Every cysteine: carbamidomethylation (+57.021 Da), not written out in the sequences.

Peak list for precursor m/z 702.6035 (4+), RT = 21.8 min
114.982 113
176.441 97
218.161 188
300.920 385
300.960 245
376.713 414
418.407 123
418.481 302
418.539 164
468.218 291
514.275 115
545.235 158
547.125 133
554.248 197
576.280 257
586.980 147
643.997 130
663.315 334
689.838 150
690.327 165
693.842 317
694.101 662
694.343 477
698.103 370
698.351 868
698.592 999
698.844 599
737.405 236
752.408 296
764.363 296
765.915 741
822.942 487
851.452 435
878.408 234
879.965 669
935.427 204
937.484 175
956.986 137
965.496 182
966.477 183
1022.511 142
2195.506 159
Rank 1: RASSSSSTNGNGGNGGGRPPKEPATNPPR (highly likely)
Formula: C111H183N43O43
Precursor mass error: +14.0 ppm
Backbone bonds with an ion: 11 of 28
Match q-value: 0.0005
Protein: Serine protease (CKN69_02795, A0A2R8A4C0)
Location: 52-80
Measured neutral mass: 2806.385 Da
Residues the ladder does not order: R1-S6, G16-E22, P23-R29
Peaks accounted for: 376.71 y7++, 468.22 b10++, 545.24 b12-NH3++, 576.28 b6, 586.98 y18+++, 644.00 y20+++, 663.32 b7, 698.10 p-H2O++++, 698.35 p-NH3++++, 737.41 y14++, 752.41 y7, 764.36 b8, 765.92 y15++, 822.94 y16++, 851.45 y17++, 878.41 b9, 879.97 y18++, 935.43 b10, 956.99 y20-NH3++, 965.50 y20++, 1022.51 y21++

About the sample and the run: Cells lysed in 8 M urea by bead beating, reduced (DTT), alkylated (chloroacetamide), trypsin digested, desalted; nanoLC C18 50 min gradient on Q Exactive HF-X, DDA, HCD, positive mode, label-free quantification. Sample conditions: material: bacterial cells; medium: meat simulation medium; time: exponential growth phase. Proteolytic enzyme: trypsin. Spectra from Q Exactive HF-X, fragmentation method HCD.